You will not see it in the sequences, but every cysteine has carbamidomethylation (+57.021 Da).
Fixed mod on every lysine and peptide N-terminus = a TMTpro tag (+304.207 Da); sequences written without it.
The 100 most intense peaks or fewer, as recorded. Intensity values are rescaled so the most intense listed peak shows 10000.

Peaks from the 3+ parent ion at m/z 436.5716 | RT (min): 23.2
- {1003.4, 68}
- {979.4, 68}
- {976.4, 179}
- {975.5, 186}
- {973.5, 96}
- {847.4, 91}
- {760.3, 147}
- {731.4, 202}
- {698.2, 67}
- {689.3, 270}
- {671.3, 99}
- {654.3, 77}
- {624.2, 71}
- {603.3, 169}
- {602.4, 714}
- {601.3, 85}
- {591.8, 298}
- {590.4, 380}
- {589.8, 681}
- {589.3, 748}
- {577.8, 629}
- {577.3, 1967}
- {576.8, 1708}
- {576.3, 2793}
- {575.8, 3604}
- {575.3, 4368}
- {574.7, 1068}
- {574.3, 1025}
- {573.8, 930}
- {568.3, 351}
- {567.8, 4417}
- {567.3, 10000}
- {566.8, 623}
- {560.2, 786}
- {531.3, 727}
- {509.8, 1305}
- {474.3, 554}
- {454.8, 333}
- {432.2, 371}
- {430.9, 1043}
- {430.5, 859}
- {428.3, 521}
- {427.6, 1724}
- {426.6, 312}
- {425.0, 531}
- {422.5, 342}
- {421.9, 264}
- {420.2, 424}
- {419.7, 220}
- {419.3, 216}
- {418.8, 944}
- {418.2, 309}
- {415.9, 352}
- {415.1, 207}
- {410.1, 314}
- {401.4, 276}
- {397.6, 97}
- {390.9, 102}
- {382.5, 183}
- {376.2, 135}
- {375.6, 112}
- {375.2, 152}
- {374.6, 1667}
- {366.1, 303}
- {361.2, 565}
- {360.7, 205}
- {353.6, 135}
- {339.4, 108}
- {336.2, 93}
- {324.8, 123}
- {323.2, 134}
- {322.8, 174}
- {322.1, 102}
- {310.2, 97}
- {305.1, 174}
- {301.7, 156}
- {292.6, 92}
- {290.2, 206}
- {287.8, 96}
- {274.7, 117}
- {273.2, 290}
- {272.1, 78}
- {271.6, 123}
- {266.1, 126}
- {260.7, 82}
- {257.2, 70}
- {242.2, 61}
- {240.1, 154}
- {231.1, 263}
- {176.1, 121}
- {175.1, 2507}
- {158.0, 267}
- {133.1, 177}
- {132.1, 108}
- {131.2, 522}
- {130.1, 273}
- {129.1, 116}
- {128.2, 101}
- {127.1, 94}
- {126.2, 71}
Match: RSAEQAADR, 99%
Modifications: only the fixed ones; Molecular formula: C46[13C]7H91N17[15N]2O19; Monoisotopic mass: 1306.6914 Da; Precursor mass error: +1.2 ppm; Species: Streptomyces formicae; Neutral mass: 1306.693 Da; Order taken from the database: R1-A3
Assignments: 175.1 y_1; 273.2 y_2-NH3; 290.2 y_2; 361.2 y_3; 374.6 b_4^2; 430.9 prec-H2O^3; 432.2 y_4; 474.3 b_6^2; 509.8 b_7^2; 531.3 b_2-NH3; 560.2 y_5; 567.3 b_8^2; 602.4 b_3-NH3; 603.3 b_3-NH3+i; 689.3 y_6

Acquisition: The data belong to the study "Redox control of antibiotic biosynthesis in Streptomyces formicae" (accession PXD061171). Material from Streptomyces formicae was analysed. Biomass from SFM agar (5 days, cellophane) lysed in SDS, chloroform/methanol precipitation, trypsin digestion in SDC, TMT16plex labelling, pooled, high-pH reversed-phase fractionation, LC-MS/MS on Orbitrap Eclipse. The digesting enzyme was trypsin. The spectra come from Orbitrap Eclipse, and fragmentation was by CID. Fragment masses are of low resolution, good to about 0.5 m/z.